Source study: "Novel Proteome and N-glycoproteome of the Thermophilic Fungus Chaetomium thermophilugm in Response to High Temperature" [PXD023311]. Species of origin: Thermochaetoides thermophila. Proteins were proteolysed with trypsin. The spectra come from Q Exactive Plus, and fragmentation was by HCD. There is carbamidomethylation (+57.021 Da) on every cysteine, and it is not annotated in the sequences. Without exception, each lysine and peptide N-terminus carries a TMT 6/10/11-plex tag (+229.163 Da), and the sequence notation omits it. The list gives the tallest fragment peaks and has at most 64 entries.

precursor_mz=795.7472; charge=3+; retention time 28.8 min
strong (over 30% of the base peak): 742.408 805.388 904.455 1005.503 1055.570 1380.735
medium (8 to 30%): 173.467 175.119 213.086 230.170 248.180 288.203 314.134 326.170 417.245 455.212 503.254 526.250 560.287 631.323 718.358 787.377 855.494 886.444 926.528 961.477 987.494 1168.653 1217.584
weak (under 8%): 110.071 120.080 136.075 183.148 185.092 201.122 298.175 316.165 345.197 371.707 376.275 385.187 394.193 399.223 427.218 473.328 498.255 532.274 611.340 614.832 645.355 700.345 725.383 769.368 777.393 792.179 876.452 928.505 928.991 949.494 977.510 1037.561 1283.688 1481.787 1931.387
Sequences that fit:
  SNEASSVTPDIEAIPIDELR: confident, 99%
Chemical formula: C99[13C]4H170N25[15N]O38 | Calculated monoisotopic mass: 2384.2274 Da | Bond coverage: 17 of 19 | Observed mass: 2384.220 Da | Order not shown by the fragments: S1-E3
Peak labels: 175.12 = y1, 288.20 = y2, 417.25 = y3, 532.27 = y4, 645.36 = y5, 742.41 = y6, 371.71 = y6++, 855.49 = y7, 926.53 = y8, 1055.57 = y9, 1168.65 = y10, 1283.69 = y11, 1380.74 = y12, 1481.79 = y13, 560.29 = b3, 631.32 = b4, 718.36 = b5, 805.39 = b6, 904.46 = b7, 1005.50 = b8, 1217.58 = b10, 725.38 = y6-NH3, 1037.56 = y9-H2O, 700.35 = b5-H2O, 787.38 = b6-H2O, 886.44 = b7-H2O, 987.49 = b8-H2O, 777.39 = a6, 977.51 = a8, 185.09 = internal PD-CO, 201.12 = internal VT, 213.09 = internal PD, 298.18 = internal VTP, 314.13 = internal TPD, 326.17 = internal PDI, 427.22 = internal TPDI, 455.21 = internal PDIE, 526.25 = internal PDIEA, 230.17 = tag ion